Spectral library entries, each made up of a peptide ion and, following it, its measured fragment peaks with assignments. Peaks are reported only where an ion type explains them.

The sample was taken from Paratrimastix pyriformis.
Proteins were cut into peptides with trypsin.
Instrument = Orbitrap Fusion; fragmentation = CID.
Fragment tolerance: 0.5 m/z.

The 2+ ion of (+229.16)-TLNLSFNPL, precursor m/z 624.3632
229.18/54 (y2)
325.27/2 (y3-H2O)
343.17/13 (y3)
444.29/3 (b2)
490.10/4 (y4)
558.62/21 (b3)
559.48/2 (b3 isotope)
577.18/6 (y5)
671.35/9 (b4)
690.45/4 (y6)
758.37/11 (b5)
905.52/28 (b6)
1002.54/2 (b7-NH3)
1019.59/100 (b7)
Assignment confidence: firm, 99%

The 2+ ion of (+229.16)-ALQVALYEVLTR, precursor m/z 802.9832
301.24/33 (b1)
414.33/36 (b2)
488.24/40 (y4)
514.16/15 (a3)
542.29/88 (b3)
617.09/14 (y5)
641.29/59 (b4)
712.50/79 (b5)
780.21/29 (y6)
794.10/64 (p-H2O^2+)
825.49/77 (b6)
893.50/33 (y7)
964.76/100 (y8)
988.57/23 (b7)
1063.73/61 (y9)
1117.59/56 (b8)
1174.57/13 (y10-NH3)
1191.62/62 (y10)
1216.73/34 (b9)
1304.83/71 (y11)
1329.85/19 (b10)
Assignment confidence: firm, 99%